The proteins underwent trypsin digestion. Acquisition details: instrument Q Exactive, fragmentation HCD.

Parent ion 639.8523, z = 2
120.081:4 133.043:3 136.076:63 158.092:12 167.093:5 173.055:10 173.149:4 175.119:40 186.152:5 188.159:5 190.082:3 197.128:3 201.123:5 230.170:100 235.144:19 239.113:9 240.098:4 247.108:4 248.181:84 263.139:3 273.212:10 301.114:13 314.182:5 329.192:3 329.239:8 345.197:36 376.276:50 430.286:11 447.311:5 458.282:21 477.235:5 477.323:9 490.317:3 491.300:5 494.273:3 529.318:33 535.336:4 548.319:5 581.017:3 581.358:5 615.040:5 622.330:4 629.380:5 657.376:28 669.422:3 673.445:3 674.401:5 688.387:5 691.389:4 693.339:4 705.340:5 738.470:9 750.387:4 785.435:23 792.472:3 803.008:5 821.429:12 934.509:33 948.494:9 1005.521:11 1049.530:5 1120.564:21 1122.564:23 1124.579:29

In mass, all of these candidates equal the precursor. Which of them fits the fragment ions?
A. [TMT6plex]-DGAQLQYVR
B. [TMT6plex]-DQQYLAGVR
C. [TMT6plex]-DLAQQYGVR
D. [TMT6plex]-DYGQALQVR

Answer: C
The number of matched b and y ions is 4 for A, 5 for B, 13 for C and 5 for D.

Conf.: very high
Peak labels: 230.17 = intact tag | 136.08 = immonium Y | 175.12 = y1 | 345.20 = b1 | 934.51 = y8 | 529.32 = b3 | 657.38 = b4 | 785.44 = b5 | 458.28 = b2 | 821.43 = y7 | 158.09 = y1-NH3 | 430.29 = a2 | 1005.52 = b7 | 948.49 = b6 | 314.18 = y3-NH3 | 629.38 = a4 | 750.39 = y6 | 622.33 = y5 | 494.27 = y4